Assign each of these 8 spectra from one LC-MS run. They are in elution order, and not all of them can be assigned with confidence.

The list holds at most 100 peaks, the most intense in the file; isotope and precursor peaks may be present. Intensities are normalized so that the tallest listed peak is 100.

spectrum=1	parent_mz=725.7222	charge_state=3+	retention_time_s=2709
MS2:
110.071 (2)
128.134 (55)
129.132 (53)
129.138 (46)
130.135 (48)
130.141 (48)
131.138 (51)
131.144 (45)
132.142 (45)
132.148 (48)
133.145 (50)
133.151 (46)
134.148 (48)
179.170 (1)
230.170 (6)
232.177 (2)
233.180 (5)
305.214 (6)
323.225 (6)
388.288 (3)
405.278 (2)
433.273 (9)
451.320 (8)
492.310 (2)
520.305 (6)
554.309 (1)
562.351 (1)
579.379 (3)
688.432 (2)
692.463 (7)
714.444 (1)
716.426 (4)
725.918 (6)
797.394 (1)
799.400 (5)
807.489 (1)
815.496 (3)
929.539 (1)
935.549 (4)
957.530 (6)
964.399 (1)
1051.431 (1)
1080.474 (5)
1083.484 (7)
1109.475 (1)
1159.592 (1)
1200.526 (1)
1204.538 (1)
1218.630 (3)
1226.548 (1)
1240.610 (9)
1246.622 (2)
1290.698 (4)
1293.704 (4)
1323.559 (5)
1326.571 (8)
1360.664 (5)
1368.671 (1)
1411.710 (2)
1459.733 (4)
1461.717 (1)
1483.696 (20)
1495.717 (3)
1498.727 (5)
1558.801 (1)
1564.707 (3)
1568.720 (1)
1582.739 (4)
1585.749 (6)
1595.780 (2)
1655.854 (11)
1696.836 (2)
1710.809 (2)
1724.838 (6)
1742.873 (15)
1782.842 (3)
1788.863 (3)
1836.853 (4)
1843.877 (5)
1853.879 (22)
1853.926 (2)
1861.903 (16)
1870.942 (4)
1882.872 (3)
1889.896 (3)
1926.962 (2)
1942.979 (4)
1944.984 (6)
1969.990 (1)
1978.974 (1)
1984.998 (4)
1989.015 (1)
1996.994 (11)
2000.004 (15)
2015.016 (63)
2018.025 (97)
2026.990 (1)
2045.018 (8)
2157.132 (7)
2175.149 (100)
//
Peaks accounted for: 2175.149 is precursor | 128.134 is tag reporter | 129.132 is tag reporter | 131.138 is tag reporter | 133.145 is tag reporter | 134.148 is tag reporter | 130.141 is tag reporter | 130.135 is tag reporter | 132.148 is tag reporter | 129.138 is tag reporter | 133.151 is tag reporter | 132.142 is tag reporter | 131.144 is tag reporter | 1483.696 is b11 | 1742.873 is y13 | 1655.854 is y12 | 1240.610 is b9 | 433.273 is b1 | 451.320 is y1 | 692.463 is y3 | 1724.838 is b13 | 520.305 is b2 | 305.214 is cleaved tag | 1360.664 is y9 | 716.426 is b4 | 1459.733 is y10 | 935.549 is y5 | 579.379 is y2 | 815.496 is b5 | 405.278 is a1 | 1246.622 is y8 | 688.432 is a4 | 1696.836 is a13 | 492.310 is a2 | 807.489 is y4 | 1368.671 is b10 | 1558.801 is y11 | 929.539 is b6 | 1159.592 is y7 | 562.351 is y2-NH3
Match: (+304.21)-QSPVVNSSDQDIQK(+304.21) + a sodium ion in place of a proton (+21.982 Da) (site open) - 0.90

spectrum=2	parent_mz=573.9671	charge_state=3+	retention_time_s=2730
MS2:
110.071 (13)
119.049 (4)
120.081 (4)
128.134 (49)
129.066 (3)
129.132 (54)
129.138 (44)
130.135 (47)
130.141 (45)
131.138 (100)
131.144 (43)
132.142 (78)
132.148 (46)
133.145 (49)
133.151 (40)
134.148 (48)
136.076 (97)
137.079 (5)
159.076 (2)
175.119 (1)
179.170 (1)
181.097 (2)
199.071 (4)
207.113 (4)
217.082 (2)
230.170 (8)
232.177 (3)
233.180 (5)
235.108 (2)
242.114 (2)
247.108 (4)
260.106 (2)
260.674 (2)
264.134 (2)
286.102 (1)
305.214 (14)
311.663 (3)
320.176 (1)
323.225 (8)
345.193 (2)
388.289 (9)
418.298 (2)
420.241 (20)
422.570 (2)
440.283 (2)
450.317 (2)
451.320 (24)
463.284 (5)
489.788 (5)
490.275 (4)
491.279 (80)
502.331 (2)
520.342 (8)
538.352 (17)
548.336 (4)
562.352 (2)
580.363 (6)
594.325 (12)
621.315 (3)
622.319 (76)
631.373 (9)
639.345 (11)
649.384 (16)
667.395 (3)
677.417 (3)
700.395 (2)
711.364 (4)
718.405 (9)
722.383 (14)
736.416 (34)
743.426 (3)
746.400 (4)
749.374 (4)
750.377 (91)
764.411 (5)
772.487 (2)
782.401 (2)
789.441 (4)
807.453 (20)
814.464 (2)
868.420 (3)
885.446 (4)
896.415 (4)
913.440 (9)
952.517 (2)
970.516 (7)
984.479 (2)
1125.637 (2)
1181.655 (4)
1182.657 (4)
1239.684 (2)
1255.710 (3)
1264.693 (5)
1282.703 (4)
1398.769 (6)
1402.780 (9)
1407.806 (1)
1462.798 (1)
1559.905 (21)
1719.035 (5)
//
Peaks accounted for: nothing assigned
Match: no confident match

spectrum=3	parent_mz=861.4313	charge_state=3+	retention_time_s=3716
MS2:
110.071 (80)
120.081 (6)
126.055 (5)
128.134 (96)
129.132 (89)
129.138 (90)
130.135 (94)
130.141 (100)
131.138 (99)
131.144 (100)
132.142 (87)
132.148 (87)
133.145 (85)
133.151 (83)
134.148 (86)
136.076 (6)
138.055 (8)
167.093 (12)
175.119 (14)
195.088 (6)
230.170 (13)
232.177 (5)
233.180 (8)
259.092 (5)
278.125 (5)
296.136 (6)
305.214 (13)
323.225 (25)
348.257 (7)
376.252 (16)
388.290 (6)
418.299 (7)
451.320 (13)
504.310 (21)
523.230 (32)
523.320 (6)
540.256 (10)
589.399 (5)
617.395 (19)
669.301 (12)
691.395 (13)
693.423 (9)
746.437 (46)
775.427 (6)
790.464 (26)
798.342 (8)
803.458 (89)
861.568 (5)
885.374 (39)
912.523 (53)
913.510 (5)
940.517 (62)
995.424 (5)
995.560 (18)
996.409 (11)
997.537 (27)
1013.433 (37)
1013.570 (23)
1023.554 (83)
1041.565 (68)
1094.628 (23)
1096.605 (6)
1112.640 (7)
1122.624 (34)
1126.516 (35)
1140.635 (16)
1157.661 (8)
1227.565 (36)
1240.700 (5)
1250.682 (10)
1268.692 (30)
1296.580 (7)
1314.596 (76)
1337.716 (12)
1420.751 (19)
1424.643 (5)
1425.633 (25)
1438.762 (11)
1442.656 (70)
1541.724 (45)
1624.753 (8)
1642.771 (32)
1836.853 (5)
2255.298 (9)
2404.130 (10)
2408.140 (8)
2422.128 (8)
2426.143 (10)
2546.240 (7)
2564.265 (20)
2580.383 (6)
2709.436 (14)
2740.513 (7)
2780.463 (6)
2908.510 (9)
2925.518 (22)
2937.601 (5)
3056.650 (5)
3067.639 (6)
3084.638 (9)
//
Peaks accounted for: 130.141 is tag reporter | 131.144 is tag reporter | 131.138 is tag reporter | 128.134 is tag reporter | 130.135 is tag reporter | 129.138 is tag reporter | 129.132 is tag reporter | 803.458 is b5 | 132.148 is tag reporter | 132.142 is tag reporter | 134.148 is tag reporter | 133.145 is tag reporter | 1023.554 is b7-H2O | 133.151 is tag reporter | 110.071 is H immonium | 1314.596 is y10 | 1442.656 is y11 | 1041.565 is b7 | 940.517 is b6 | 912.523 is a6 | 746.437 is b4 | 1541.724 is y12 | 885.374 is y6 | 1013.433 is y7 | 1227.565 is y9 | 1126.516 is y8 | 1122.624 is b8-H2O | 523.230 is y3-NH3 | 1642.771 is y13 | 1268.692 is b9 | 1425.633 is y11-NH3 | 1013.570 is a7 | 504.310 is b2 | 617.395 is b3 | 1140.635 is b8 | 376.252 is b1 | 175.119 is y1 | 305.214 is cleaved tag | 167.093 is int GH-CO | 669.301 is y4 | 1337.716 is b10-H2O | 996.409 is y7-NH3 | 1438.762 is b11-H2O | 1250.682 is b9-H2O | 540.256 is y3 | 1624.753 is y13-H2O | 798.342 is y5 | 1296.580 is y10-H2O | 348.257 is a1 | 1112.640 is a8 | 296.136 is int GHT | 120.081 is F immonium | 195.088 is int GH | 259.092 is int EE | 1836.853 is y15 | 1424.643 is y11-H2O | 278.125 is int GHT-H2O | 995.424 is y7-H2O | 1240.700 is a9 | 589.399 is a3
Match: (+304.21)-AQLEGHTVQSTLQSEEW(+31.99)FR - 0.90

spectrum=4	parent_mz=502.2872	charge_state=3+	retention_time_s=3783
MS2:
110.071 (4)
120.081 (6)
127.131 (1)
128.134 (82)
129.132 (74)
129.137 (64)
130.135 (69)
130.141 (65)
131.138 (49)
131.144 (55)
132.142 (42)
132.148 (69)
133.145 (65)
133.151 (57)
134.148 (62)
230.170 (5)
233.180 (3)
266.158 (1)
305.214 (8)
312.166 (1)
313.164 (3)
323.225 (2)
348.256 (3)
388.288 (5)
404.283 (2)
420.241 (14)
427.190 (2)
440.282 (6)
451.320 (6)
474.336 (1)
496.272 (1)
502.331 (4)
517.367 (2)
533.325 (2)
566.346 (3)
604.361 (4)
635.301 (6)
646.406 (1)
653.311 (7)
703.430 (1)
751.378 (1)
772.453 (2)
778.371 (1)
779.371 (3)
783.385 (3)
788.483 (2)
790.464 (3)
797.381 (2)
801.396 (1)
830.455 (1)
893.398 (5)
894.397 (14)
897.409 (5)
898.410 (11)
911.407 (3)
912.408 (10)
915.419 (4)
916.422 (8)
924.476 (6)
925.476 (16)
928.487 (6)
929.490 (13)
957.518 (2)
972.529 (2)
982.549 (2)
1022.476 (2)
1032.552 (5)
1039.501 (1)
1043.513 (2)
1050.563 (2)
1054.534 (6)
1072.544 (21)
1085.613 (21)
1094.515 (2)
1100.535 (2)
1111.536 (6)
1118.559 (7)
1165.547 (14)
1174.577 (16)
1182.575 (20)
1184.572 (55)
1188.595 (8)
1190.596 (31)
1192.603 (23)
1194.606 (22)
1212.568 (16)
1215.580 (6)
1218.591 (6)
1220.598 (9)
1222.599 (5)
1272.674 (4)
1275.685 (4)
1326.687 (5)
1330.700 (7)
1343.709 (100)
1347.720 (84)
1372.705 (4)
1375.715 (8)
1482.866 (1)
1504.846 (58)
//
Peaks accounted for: 128.134 is tag reporter | 129.132 is tag reporter | 132.148 is tag reporter | 130.135 is tag reporter | 130.141 is tag reporter | 133.145 is tag reporter | 129.137 is tag reporter | 134.148 is tag reporter | 1504.846 is precursor | 133.151 is tag reporter | 131.144 is tag reporter | 131.138 is tag reporter | 132.142 is tag reporter | 1085.613 is y7 | 420.241 is b1 | 305.214 is cleaved tag | 451.320 is y1 | 1054.534 is b7 | 604.361 is b3 | 566.346 is y2 | 972.529 is y6 | 533.325 is b2 | 788.483 is b5 | 830.455 is y4 | 127.131 is tag reporter
Match: (+304.21)-DLAALEDK(+304.21), carrying a sodium ion in place of a proton (+21.982 Da) at an undetermined site - 0.40; alternatively other - 0.60

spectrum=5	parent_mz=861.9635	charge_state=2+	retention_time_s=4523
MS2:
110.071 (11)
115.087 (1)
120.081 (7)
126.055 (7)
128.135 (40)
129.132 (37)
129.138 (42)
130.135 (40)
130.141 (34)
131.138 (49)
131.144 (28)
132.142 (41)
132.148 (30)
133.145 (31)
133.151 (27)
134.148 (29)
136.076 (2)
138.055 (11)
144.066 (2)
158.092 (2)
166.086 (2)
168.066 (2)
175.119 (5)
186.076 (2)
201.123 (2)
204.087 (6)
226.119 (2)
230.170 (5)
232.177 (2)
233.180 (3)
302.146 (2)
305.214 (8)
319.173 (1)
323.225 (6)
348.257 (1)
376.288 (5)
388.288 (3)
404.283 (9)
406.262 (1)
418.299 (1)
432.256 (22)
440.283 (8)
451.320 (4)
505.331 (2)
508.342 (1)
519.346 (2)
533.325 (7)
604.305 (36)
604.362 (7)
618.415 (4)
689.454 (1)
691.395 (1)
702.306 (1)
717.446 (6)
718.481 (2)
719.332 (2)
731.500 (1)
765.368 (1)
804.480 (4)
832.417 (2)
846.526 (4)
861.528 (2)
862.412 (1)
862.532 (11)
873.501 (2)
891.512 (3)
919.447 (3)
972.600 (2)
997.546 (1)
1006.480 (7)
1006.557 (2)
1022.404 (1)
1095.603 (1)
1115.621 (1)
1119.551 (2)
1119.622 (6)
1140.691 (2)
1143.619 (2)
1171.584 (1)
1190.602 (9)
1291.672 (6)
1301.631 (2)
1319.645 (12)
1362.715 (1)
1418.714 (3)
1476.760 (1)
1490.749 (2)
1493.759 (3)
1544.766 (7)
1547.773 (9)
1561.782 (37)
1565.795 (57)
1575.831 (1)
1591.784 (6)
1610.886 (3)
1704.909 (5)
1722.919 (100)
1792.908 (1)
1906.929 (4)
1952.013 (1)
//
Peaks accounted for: 1722.919 is precursor | 131.138 is tag reporter | 129.138 is tag reporter | 132.142 is tag reporter | 130.135 is tag reporter | 128.135 is tag reporter | 129.132 is tag reporter | 604.305 is y6 | 130.141 is tag reporter | 133.145 is tag reporter | 132.148 is tag reporter | 134.148 is tag reporter | 131.144 is tag reporter | 133.151 is tag reporter | 432.256 is y4 | 1319.645 is y13 | 404.283 is b1 | 1190.602 is y12 | 305.214 is cleaved tag | 533.325 is b2 | 604.362 is b3 | 1006.480 is y10 | 1291.672 is b10 | 717.446 is b4 | 1119.622 is b8 | 175.119 is y1 | 376.288 is a1 | 804.480 is b5 | 919.447 is y9 | 891.512 is b6 | 873.501 is b6-H2O | 719.332 is y7 | 158.092 is y1-NH3 | 1301.631 is y13-H2O | 302.146 is y3-NH3 | 505.331 is a2 | 832.417 is y8 | 319.173 is y3 | 702.306 is y7-NH3 | 689.454 is a4
Match: (+304.21)-VEALSSLDGDLSGR - 0.99

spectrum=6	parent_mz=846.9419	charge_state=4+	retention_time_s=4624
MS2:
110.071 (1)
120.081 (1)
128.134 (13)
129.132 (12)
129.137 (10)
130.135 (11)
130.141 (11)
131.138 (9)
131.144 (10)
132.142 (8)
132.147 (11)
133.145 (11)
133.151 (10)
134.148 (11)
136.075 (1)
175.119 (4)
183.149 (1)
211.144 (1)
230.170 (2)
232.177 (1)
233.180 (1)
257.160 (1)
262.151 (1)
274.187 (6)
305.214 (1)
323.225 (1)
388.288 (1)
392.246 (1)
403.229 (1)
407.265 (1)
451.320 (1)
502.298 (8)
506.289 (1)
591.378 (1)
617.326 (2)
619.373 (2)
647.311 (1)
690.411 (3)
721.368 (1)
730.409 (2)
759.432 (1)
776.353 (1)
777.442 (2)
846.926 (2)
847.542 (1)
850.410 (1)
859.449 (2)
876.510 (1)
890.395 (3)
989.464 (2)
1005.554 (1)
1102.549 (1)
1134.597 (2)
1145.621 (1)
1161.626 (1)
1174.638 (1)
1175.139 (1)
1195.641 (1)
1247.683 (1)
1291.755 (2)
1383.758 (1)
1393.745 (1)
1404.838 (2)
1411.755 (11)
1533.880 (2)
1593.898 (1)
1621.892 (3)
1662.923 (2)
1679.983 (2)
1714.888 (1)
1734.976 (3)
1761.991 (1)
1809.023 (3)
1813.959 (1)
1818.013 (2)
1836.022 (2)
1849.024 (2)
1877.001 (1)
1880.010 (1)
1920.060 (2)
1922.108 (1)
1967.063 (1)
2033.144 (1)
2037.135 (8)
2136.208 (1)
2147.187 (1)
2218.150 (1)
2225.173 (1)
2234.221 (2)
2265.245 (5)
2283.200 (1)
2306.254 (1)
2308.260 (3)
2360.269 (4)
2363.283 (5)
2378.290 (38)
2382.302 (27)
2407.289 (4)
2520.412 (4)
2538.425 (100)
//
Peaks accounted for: 2378.290 is b16-H2O | 128.134 is tag reporter | 129.132 is tag reporter | 130.135 is tag reporter | 133.145 is tag reporter | 130.141 is tag reporter | 1411.755 is b7 | 134.148 is tag reporter | 132.147 is tag reporter | 133.151 is tag reporter | 131.144 is tag reporter | 129.137 is tag reporter | 131.138 is tag reporter | 132.142 is tag reporter | 175.119 is y1 | 1621.892 is b9 | 1734.976 is b10 | 890.395 is y7 | 989.464 is y8 | 1836.022 is b11 | 1818.013 is b11-H2O | 305.214 is cleaved tag | 1102.549 is y9 | 1383.758 is a7 | 647.311 is y5 | 1593.898 is a9 | 776.353 is y6 | 1393.745 is b7-H2O | 721.368 is b4 | 850.410 is b5 | 1967.063 is b12 | 262.151 is y2 | 2283.200 is b15
Match: (+304.21)-EESAEEK(+304.21)PLLTMTSQLVNEQQESR - 0.90

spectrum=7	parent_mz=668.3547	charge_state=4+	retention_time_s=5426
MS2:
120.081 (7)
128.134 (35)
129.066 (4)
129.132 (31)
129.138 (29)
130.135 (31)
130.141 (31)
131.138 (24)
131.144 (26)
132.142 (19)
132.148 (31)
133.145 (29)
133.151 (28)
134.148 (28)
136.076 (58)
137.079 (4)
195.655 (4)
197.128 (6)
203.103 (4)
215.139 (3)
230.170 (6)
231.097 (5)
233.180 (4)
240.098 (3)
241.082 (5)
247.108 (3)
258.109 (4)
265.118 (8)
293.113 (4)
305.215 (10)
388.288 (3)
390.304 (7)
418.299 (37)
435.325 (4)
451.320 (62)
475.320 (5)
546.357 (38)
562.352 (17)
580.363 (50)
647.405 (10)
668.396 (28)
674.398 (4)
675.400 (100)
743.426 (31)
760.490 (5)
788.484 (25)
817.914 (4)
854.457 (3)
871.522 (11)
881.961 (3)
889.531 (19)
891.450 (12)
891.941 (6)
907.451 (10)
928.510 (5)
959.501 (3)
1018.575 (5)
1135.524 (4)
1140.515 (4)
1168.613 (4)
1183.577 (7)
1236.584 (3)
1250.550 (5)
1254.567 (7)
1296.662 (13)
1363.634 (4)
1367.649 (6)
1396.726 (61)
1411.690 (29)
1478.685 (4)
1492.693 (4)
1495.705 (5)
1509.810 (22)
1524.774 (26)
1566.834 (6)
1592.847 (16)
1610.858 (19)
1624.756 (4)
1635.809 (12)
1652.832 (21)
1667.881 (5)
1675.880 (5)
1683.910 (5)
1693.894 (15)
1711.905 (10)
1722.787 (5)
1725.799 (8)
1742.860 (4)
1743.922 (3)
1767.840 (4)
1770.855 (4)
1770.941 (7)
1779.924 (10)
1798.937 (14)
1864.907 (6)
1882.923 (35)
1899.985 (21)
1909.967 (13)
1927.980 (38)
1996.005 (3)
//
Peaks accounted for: 675.400 is b3 | 451.320 is y1 | 1396.726 is b9 | 136.076 is Y immonium | 580.363 is y2 | 546.357 is b2 | 1927.980 is b14 | 418.299 is b1 | 128.134 is tag reporter | 1882.923 is y13 | 743.426 is y3 | 132.148 is tag reporter | 129.132 is tag reporter | 130.135 is tag reporter | 130.141 is tag reporter | 133.145 is tag reporter | 129.138 is tag reporter | 1411.690 is y9 | 134.148 is tag reporter | 133.151 is tag reporter | 131.144 is tag reporter | 1524.774 is y10 | 788.484 is b4 | 131.138 is tag reporter | 1509.810 is b10 | 1652.832 is y11 | 1899.985 is a14 | 132.142 is tag reporter | 1610.858 is b11 | 889.531 is b5 | 562.352 is y2-H2O | 1592.847 is b11-H2O | 1693.894 is b12-H2O | 1798.937 is b13 | 1909.967 is b14-H2O | 1635.809 is y11-NH3 | 871.522 is b5-H2O | 305.215 is cleaved tag | 647.405 is a3 | 1711.905 is b12 | 265.118 is int EY-CO | 1770.941 is a13 | 390.304 is a1 | 197.128 is int IT-H2O | 1864.907 is y13-H2O | 1018.575 is b6 | 760.490 is a4 | 231.097 is int TE | 1683.910 is a12 | 203.103 is int TT | 137.079 is Y immonium isotope | 293.113 is int EY | 258.109 is int QE | 817.914 is y11-H2O^2+ | 1996.005 is y14 | 215.139 is int IT | 240.098 is int QE-H2O | 854.457 is y4-H2O | 959.501 is y5
Match: (+304.21)-IQEITEQLDITTSEYEK(+304.21) with a sodium ion in place of a proton (+21.982 Da) (unlocalised) - 0.90

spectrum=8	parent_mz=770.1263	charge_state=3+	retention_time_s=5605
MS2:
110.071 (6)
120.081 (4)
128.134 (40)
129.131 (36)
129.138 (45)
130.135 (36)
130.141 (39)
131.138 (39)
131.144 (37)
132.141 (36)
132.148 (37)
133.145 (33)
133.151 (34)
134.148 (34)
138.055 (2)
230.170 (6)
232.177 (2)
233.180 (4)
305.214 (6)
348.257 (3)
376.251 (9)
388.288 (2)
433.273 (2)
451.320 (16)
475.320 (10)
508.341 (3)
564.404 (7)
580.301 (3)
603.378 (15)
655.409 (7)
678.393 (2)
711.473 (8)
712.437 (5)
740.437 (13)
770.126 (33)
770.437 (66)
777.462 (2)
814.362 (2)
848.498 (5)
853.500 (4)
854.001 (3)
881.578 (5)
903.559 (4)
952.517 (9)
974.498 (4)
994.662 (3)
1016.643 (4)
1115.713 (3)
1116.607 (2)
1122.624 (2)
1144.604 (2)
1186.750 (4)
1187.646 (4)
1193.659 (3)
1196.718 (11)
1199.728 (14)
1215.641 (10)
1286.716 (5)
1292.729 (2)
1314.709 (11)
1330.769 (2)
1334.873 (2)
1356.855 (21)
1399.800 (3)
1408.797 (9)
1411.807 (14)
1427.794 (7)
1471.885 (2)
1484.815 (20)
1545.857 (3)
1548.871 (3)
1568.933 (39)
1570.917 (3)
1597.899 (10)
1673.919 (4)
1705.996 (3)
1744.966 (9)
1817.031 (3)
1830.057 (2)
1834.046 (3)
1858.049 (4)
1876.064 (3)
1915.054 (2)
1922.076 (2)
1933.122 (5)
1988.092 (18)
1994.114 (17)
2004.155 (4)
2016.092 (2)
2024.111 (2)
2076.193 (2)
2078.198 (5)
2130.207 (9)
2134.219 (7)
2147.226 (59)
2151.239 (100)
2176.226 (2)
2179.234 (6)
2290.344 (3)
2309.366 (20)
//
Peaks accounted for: nothing assigned
Match: unidentified

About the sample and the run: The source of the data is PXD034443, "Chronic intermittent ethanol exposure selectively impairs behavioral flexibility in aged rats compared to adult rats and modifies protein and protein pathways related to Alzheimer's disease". Taxonomy: Rattus norvegicus. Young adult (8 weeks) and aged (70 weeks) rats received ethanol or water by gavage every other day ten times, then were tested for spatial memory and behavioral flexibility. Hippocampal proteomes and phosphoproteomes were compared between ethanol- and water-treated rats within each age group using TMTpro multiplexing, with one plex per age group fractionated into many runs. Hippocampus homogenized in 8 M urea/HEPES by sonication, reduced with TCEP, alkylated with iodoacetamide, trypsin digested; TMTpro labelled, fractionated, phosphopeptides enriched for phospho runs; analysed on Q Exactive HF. The digestion used trypsin. For these measurements the instrument was Q Exactive HF.